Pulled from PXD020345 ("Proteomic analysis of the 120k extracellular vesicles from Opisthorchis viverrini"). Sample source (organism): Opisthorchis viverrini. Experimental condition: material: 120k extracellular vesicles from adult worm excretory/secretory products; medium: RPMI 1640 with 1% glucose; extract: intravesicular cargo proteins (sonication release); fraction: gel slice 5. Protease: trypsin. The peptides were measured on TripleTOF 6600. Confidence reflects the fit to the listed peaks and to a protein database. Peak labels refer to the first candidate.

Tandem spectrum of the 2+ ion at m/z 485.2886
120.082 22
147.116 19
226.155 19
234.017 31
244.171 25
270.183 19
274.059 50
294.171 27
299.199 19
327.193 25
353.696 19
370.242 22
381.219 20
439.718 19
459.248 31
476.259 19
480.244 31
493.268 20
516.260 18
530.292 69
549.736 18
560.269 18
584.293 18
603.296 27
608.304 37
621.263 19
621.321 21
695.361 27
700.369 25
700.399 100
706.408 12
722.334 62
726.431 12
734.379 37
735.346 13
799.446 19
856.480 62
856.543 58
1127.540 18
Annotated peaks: 147.116: y1, 244.171: y2, 459.248: y4, 530.292: y5, 700.399: y7, 799.446: y8, 856.480: y9, 270.183: b3, 327.193: b4, 726.431: b8, 226.155: y2-H2O
Plausible peptides: {"IGVGIASQPK": "99%"}
Intensity explained: 36% | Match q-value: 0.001 | Order not shown by the fragments: S7-Q8